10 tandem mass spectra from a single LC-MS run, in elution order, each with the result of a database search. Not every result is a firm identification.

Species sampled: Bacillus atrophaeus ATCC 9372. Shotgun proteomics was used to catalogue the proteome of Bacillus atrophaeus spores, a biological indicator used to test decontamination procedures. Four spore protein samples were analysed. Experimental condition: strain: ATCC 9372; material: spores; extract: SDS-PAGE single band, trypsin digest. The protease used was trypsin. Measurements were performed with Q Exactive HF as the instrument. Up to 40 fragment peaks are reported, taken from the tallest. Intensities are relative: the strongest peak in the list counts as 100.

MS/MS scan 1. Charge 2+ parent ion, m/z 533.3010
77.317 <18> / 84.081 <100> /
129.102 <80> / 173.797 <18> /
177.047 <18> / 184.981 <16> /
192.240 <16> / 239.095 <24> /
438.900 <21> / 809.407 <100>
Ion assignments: 84.081 K-NH3 immonium; 129.102 y1-H2O; 809.407 y7
Top candidate: KKPSDSLYK
Match probability: 0.60
Lower-ranked matches: -
Observed mass: 1064.587 Da

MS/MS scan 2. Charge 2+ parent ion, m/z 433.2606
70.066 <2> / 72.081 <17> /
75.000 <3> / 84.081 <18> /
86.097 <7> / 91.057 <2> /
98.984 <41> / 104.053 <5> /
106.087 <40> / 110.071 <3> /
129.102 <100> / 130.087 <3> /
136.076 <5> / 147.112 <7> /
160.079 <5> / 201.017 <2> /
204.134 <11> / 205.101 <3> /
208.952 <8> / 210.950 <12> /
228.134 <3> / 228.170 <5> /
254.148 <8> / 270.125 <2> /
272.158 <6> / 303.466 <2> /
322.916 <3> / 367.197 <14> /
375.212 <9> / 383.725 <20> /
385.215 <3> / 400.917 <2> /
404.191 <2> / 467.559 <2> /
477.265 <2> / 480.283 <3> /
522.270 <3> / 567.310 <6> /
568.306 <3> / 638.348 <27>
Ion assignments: 72.081 V immonium; 84.081 K-NH3 immonium; 86.097 L/I immonium; 129.102 y1-H2O; 130.087 y1-NH3; 136.076 Y immonium; 147.112 y1; 204.134 y2; 228.170 b2; 254.148 internal ASI-H2O; 272.158 internal ASI; 367.197 y3; 375.212 y7-NH3++; 383.725 y7++; 480.283 y4; 567.310 y5; 638.348 y6
Top candidate: VKASIYGK
Match probability: 0.99
Lower-ranked matches: -
Chemical formula: C40H68N10O11 | Monoisotopic mass: 864.5069 Da | Precursor mass error: -0.3 ppm | Species: Bacillus atrophaeus | Observed mass: 864.507 Da

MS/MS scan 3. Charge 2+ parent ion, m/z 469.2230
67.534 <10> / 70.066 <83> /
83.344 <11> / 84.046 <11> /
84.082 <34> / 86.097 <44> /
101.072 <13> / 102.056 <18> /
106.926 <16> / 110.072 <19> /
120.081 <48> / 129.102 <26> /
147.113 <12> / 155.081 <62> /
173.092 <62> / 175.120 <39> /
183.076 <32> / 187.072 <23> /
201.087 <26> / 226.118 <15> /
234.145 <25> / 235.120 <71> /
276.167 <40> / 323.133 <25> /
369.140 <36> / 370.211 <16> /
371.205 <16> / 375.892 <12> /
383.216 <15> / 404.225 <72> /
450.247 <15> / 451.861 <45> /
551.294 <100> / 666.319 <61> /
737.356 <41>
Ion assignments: 84.046 E-H2O immonium; 101.072 Q immonium; 102.056 a1; 120.081 F immonium; 173.092 a2; 175.120 y1; 183.076 b2-H2O; 187.072 internal AD; 201.087 b2; 276.167 y2; 369.140 b4-H2O; 404.225 y3; 551.294 y4; 666.319 y5; 737.356 y6
Top candidate: EAADFQTR
Match probability: 0.99
Lower-ranked matches: -
Chemical formula: C39H60N12O15 | Monoisotopic mass: 936.4301 Da | Precursor mass error: +1.4 ppm | Species: Bacillus atrophaeus | Observed mass: 936.431 Da

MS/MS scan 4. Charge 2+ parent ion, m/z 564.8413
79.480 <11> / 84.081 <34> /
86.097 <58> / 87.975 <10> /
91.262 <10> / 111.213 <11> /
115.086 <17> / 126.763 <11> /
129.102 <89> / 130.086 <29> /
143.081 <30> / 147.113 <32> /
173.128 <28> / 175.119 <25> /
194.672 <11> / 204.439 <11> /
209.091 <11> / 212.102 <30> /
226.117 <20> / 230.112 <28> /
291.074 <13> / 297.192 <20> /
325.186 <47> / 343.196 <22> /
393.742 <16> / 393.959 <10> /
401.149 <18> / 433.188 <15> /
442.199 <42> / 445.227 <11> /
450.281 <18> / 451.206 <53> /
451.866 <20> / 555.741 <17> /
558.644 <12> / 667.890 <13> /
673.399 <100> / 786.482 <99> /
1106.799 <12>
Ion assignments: 84.081 K-NH3 immonium; 86.097 L/I immonium; 115.086 a2; 129.102 y1-H2O; 130.086 y1-NH3; 143.081 b2; 147.113 y1; 212.102 b3-H2O; 230.112 b3; 325.186 b4-H2O; 343.196 b4; 393.742 y8++; 450.281 y9++; 673.399 y7; 786.482 y8
Top candidate: AASIIGGANVKK
Match probability: 0.90
Lower-ranked matches: -
Chemical formula: C49H89N15O15 | Monoisotopic mass: 1127.6663 Da | Precursor mass error: +1.6 ppm | Species: Bacillus atrophaeus | Observed mass: 1127.668 Da

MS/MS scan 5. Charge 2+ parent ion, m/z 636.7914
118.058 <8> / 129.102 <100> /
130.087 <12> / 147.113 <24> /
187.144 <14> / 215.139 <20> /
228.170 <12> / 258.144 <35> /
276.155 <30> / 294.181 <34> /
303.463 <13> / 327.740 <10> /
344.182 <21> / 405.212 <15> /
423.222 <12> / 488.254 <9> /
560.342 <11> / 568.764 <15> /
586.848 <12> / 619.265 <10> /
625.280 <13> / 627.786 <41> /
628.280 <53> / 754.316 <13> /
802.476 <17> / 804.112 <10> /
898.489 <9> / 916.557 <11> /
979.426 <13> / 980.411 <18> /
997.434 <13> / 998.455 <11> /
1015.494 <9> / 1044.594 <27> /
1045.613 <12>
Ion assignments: 129.102 y1-H2O; 130.087 y1-NH3; 147.113 y1; 258.144 y2-H2O; 276.155 y2; 625.280 y5; 627.786 prec-H2O++; 628.280 prec-NH3++; 754.316 y6; 979.426 b8-H2O; 980.411 b8-NH3; 997.434 b8
Top candidate: QFDKESFDEK
Match probability: 0.90
Lower-ranked matches: -
Chemical formula: C56H81N13O21 | Monoisotopic mass: 1271.5670 Da | Precursor mass error: +1.0 ppm | Species: Bacillus atrophaeus | Observed mass: 1271.568 Da

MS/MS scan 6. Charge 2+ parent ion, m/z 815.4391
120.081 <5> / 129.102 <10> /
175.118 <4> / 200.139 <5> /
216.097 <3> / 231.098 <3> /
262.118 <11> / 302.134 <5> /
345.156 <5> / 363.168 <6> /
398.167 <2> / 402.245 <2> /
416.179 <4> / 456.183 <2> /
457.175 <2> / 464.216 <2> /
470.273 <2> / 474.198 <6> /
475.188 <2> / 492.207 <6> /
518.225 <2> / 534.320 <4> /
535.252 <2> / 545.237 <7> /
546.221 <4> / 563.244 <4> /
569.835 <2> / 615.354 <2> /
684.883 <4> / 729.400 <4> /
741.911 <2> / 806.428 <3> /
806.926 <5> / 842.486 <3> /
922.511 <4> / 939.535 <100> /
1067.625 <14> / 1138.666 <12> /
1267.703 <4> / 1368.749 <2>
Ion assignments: 120.081 F immonium; 175.118 y1; 200.139 internal AK; 216.097 internal NT; 231.098 internal TE; 262.118 b2; 302.134 internal TEA; 345.156 b3-H2O; 363.168 b3; 402.245 y3; 416.179 internal NTEA; 464.216 a4; 470.273 y8++; 474.198 b4-H2O; 475.188 b4-NH3; 492.207 b4; 534.320 y9++; 535.252 a5; 545.237 b5-H2O; 546.221 b5-NH3; 563.244 b5; 569.835 y10++; 615.354 y5; 684.883 y12++; 729.400 y6; 741.911 y13++; 806.428 prec-H2O++; 806.926 prec-NH3++; 842.486 y7; 922.511 y8-NH3; 939.535 y8; 1067.625 y9; 1138.666 y10; 1267.703 y11; 1368.749 y12
Top candidate: FNTEAKPLNNVNIR
Match probability: 0.99
Lower-ranked matches: -
Chemical formula: C71H116N22O22 | Monoisotopic mass: 1628.8635 Da | Precursor mass error: +0.1 ppm | Species: Bacillus atrophaeus | Observed mass: 1628.864 Da

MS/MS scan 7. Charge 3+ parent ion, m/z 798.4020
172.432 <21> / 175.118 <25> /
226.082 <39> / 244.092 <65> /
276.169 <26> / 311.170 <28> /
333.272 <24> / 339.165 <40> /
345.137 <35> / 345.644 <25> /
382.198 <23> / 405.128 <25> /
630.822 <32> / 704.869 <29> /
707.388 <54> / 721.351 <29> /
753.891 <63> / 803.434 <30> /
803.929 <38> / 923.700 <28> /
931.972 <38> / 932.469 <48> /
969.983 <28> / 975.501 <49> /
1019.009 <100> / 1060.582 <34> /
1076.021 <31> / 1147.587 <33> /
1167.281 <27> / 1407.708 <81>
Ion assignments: 175.118 y1; 226.082 b2-H2O; 244.092 b2; 339.165 b3-H2O; 345.137 internal SEQ; 630.822 y11++; 753.891 y13++; 803.434 y14++; 803.929 y14++ M+1; 931.972 y16++; 932.469 y16++ M+1; 975.501 y17++; 1019.009 y18++; 1407.708 y12
Top candidate: ENISSEQVVFNGEASKEEIKR
Match probability: 0.90
Lower-ranked matches: -
Chemical formula: C101H165N29O38 | Monoisotopic mass: 2392.1870 Da | Precursor mass error: -1.2 ppm | Species: Bacillus atrophaeus | Observed mass: 2392.184 Da

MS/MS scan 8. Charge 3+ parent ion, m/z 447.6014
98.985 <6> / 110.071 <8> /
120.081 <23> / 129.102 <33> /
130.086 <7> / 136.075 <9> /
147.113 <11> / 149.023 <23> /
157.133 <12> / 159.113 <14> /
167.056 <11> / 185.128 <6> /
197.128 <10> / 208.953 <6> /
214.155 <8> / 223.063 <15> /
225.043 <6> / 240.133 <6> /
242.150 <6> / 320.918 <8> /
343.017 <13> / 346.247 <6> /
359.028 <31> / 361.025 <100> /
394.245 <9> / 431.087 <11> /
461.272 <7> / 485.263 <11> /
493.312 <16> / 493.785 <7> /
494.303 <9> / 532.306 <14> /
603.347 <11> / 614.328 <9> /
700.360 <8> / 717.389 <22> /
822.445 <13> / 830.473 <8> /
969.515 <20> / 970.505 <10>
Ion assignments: 129.102 y1-H2O; 130.086 y1-NH3; 147.113 y1; 214.155 a2; 242.150 b2; 346.247 y3; 394.245 b4-H2O; 461.272 y4; 493.312 b5-H2O; 493.785 y10++; 532.306 y5; 603.347 y6; 700.360 y7-NH3; 717.389 y7; 830.473 y8
Top candidate: QLLGVINAADAKK
Match probability: 0.99
Lower-ranked matches: -
Chemical formula: C59H105N17O18 | Monoisotopic mass: 1339.7823 Da | Precursor mass error: +0.0 ppm | Species: Bacillus atrophaeus | Observed mass: 1339.782 Da

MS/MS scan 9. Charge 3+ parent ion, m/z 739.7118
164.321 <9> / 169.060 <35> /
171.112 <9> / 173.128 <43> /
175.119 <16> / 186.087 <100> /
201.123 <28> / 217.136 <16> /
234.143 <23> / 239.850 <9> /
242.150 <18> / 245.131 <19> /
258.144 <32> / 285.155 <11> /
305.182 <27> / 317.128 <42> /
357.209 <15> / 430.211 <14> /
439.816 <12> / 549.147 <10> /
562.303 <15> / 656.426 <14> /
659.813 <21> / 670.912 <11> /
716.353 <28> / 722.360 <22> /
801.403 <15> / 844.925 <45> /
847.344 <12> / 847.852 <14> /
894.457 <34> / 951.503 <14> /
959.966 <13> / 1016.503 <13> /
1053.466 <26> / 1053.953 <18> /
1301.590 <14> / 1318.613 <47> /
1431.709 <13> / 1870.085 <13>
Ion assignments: 169.060 b2-NH3; 171.112 internal GL; 186.087 b2; 217.136 internal ML-CO; 234.143 y2; 245.131 internal ML; 258.144 internal SGL; 285.155 internal IGN; 305.182 y3; 317.128 b3; 357.209 internal LVSG; 430.211 b4; 659.813 y12++; 716.353 y13++; 801.403 y15++; 844.925 y16++; 894.457 y17++; 1301.590 y12-NH3; 1318.613 y12; 1431.709 y13
Top candidate: GQMLVSGLIGNEDNEQKVASK
Match probability: 0.90
Lower-ranked matches: -
Chemical formula: C92H157N27O34S | Monoisotopic mass: 2216.1107 Da | Precursor mass error: +1.3 ppm | Species: Bacillus atrophaeus | Observed mass: 2216.114 Da

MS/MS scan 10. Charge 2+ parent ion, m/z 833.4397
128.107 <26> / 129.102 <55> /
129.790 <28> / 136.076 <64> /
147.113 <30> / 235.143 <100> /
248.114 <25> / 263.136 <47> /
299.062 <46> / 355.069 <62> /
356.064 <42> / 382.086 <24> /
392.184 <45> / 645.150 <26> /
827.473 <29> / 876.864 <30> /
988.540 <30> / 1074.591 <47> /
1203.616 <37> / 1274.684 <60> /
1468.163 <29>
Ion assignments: 129.102 y1-H2O; 136.076 Y immonium; 147.113 y1; 235.143 a2; 263.136 b2; 392.184 b3; 1274.684 y12
Top candidate: VYEAESTSQVLNVVK
Match probability: 0.60
Lower-ranked matches: -
Observed mass: 1664.865 Da